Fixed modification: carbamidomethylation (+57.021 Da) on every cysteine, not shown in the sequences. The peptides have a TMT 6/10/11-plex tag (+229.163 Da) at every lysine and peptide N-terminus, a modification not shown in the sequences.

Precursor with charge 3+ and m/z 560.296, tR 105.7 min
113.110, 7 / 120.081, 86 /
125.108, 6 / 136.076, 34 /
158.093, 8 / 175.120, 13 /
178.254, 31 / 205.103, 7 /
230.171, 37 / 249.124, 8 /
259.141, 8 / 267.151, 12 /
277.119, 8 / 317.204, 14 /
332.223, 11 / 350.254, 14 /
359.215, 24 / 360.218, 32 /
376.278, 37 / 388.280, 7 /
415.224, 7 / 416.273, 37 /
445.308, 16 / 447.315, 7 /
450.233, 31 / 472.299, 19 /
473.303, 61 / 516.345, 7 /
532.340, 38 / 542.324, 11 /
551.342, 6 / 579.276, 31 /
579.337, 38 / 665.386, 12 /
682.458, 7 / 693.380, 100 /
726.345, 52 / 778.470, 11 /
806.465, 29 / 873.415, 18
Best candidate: SVYNLFFESSTR
Confidence: 0.99
Mods: only the fixed ones
Calculated mass: 1677.8565 Da
Intensity explained: 62%
Cleavages seen: 9 of 11
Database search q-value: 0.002
From protein: Aspartate carbamoyltransferase catalytic subunit (pyrB, B8FT13)
Neutral mass: 1677.866 Da
Order taken from the database: S9-T11
Identified fragments:
imm(F) 120.081
imm(Y) 136.076
y1-NH3 158.093
y1 175.120
whole tag 230.171
int FE-CO 249.124
y2-NH3 259.141
int FE 277.119
b1 317.204
a2 388.280
b2 416.273
y4 450.233
a3 551.342
y5 579.276
b3 579.337
a4 665.386
b4 693.380
y6 726.345
a5 778.470
b5 806.465
y7 873.415

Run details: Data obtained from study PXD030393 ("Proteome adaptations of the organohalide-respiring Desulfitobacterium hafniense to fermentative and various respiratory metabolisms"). Organism(s): Desulfitobacterium hafniense DCB-2. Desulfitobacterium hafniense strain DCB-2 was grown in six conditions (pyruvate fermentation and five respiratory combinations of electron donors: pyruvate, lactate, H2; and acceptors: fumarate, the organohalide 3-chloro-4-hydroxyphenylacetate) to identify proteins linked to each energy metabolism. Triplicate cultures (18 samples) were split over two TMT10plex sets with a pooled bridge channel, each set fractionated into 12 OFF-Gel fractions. Enzyme: trypsin. Instrument: Orbitrap Fusion Lumos (fragmentation by HCD).